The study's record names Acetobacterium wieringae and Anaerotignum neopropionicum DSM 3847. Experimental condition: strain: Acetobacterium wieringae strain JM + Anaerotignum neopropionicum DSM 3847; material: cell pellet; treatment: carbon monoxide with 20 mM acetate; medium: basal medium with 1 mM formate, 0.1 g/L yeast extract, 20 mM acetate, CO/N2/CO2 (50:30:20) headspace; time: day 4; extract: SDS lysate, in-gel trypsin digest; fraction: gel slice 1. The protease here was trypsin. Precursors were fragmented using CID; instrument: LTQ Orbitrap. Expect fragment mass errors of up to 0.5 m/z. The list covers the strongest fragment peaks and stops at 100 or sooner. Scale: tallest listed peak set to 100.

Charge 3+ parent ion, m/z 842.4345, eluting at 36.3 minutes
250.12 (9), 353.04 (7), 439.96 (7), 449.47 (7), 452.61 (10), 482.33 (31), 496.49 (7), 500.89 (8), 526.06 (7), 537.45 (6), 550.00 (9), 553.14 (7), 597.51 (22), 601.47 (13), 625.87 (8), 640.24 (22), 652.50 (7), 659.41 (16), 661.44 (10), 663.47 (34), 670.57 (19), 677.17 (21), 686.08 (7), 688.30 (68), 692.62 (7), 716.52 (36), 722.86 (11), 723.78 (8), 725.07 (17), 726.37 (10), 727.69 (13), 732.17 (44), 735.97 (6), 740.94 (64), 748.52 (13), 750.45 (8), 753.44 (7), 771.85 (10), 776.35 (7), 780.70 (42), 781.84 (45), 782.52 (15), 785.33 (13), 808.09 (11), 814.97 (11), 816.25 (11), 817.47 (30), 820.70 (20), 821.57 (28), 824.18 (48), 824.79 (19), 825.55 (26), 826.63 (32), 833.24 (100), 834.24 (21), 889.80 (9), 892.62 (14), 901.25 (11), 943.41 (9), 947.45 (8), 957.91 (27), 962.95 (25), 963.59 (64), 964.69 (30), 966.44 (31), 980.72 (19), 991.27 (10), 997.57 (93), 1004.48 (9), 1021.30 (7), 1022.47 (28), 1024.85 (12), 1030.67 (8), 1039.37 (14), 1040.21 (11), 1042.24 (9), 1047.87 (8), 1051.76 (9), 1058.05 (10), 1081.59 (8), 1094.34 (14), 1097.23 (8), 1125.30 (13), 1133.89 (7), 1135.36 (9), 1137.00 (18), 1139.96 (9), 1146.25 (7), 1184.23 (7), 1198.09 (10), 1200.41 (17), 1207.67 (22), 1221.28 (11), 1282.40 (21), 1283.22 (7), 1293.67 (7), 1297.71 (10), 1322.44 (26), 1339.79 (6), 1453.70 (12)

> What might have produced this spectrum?
1. YADVYLQIKPGTNVPLLNGM[Oxidation]M[Oxidation]R (very strong)

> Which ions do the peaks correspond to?
ion	m/z
y(8)^2	482.33
y(4)	526.06
y(5)	640.24
y(13)^2	716.52
y(19)^3	726.37
b(13)^2	732.17
y(6)	753.44
y(14)^2	780.70
b(14)^2	781.84
b(15)-H2O^2	821.57
y(16)^2	901.25
b(17)^2	943.41
y(17)^2	957.91
y(8)	963.59
y(8) iso1	964.69
b(8)	966.44
y(18)^2	1039.37
y(20)^2	1146.25

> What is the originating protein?
Formate dehydrogenase subunit alpha (fdhF, A0A1F2PKE7, Acetobacterium wieringae), residues 420 to 441.

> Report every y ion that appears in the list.
y4, y5, y6, y8, y13, y14, y16, y17, y18, y19 and y20.

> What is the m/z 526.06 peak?
m/z 526.06 is due to y(4), that is, the last 4 residues (GMMR), charge 1+.

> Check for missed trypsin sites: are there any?
No, none.